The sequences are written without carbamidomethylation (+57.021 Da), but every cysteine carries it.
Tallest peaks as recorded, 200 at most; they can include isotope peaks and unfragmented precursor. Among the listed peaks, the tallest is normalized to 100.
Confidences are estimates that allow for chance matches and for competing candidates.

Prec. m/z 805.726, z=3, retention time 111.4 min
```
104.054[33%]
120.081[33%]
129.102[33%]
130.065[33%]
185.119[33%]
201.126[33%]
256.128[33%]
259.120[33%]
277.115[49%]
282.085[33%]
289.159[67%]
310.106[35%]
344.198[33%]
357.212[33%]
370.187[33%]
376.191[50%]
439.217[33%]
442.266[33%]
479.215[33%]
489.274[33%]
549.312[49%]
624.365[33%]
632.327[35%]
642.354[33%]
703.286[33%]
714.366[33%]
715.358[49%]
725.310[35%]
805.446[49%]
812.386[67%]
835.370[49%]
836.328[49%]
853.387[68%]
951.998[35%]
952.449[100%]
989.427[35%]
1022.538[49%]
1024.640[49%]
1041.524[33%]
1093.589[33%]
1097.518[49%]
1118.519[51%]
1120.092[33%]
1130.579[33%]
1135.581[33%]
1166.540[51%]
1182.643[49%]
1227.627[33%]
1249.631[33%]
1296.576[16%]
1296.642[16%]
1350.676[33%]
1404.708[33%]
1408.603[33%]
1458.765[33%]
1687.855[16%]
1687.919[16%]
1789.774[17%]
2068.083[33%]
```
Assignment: EVKGDLEMSFLTLVQCFENR (0.90)
Mods: only the fixed ones
Monoisotopic mass: 2414.1610 Da
Share of listed intensity explained: 33%
Precursor neutral mass: 2414.156 Da
Matched peaks:
mz,ion
952.449,y7
853.387,y6
289.159,y2
1118.519,b10-18
1166.540,y9
835.370,y6-18
836.328,y6-17
725.310,y5
104.054,imm. M
120.081,imm. F
201.126,a2
256.128,b5-18^2+
357.212,b3
642.354,b6
1249.631,b11
1350.676,b12

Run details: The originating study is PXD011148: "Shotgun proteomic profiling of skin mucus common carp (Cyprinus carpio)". Material from Cyprinus carpio was analysed. Peptides were generated by digestion with trypsin. Recorded on TripleTOF 5600.